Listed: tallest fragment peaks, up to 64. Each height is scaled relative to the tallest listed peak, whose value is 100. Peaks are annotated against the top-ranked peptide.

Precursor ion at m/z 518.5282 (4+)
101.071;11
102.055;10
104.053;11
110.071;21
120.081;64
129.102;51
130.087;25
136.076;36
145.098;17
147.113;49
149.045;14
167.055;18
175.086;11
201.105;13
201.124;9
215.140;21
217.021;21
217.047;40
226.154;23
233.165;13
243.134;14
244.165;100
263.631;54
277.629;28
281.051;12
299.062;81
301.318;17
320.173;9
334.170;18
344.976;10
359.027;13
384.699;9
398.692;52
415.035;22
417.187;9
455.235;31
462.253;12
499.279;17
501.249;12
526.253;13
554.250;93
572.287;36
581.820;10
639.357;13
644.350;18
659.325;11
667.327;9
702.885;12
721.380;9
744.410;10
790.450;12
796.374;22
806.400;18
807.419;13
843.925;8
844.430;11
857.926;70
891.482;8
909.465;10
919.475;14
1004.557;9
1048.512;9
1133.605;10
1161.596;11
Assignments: 147.113: y1 +K | 244.165: y2 +P | 581.820: y9(2+) | 702.885: y11(2+) +EL | 417.187: b3 +MRE | 554.250: b4 +H | 277.629: b4(2+) | 667.327: b5 +L | 334.170: b5(2+) | 796.374: b6 +E | 398.692: b6(2+) | 909.465: b7 +L | 455.235: b7(2+) | 501.249: b11(3+) | 857.926: b13(2+) +VN | 572.287: b13(3+) | 129.102: y1-H2O | 130.087: y1-NH3 | 226.154: y2-H2O | 499.279: y8-H2O(2+) | 526.253: a4 | 215.140: int(LE-CO) | 243.134: int(LE) | 102.055: imm. E | 104.053: imm. M | 110.071: imm. H | 120.081: imm. F
Leading candidate: MREHLELFW(ox)SRVNIPK
Confidence: more likely than not
Competing matches: none
Neutral mass: 2070.084 Da

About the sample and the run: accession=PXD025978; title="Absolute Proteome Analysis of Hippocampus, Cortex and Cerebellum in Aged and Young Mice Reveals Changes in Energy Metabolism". Species: Mus musculus. Conditions of this sample: strain: C57BL/10J; extract: SDS lysate, MED FASP LysC and trypsin digest. The proteins had been digested by trypsin. Fragmentation: HCD; instrument: Q Exactive HF.